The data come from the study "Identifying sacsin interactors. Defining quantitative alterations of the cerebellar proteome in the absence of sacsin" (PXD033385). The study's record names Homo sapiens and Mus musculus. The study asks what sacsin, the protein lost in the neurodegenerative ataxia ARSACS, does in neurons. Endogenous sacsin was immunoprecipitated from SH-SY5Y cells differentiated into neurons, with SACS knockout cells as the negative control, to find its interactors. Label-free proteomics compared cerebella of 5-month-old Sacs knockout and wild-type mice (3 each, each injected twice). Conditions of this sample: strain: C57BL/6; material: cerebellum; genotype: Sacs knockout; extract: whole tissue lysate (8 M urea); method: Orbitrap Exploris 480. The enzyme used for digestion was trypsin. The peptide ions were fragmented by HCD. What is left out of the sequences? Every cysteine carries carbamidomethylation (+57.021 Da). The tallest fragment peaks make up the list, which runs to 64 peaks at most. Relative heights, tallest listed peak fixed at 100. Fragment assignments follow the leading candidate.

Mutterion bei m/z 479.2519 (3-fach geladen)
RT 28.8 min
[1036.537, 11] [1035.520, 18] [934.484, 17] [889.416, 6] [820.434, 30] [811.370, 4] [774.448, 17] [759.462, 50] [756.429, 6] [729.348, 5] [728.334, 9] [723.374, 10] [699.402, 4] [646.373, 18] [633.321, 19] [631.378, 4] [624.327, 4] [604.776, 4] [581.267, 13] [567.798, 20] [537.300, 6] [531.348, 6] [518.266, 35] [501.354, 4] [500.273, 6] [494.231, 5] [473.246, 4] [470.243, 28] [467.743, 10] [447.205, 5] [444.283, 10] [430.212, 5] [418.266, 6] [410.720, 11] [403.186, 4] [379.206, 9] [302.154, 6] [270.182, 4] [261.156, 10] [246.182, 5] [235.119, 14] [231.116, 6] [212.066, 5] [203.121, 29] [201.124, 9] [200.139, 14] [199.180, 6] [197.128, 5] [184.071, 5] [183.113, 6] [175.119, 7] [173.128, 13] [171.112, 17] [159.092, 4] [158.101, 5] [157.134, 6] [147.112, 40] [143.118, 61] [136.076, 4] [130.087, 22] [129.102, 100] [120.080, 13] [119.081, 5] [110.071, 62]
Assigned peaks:
mz,ion
147.11,y1+ +K
246.18,y2+ +V
173.13,y3++ +V
501.35,y4+ +R
774.45,y7+ +GTD
934.48,y8+ +C
467.74,y8++
1035.52,y9+ +T
518.27,y9++
567.80,y10++ +V
633.32,y11++ +M
171.11,b2+ +GL
302.15,b3+ +M
129.10,y1-H2O+
130.09,y1-NH3+
699.40,y6-H2O+
756.43,y7-H2O+
624.33,y11-H2O++
143.12,a2+
473.25,precursor-H2O+++
Match: GLMVTCGTDRVVK, firm
Modified residues: only the fixed ones; Precursor error: +1.1 ppm; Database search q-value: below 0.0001; Observed mass: 1434.734 Da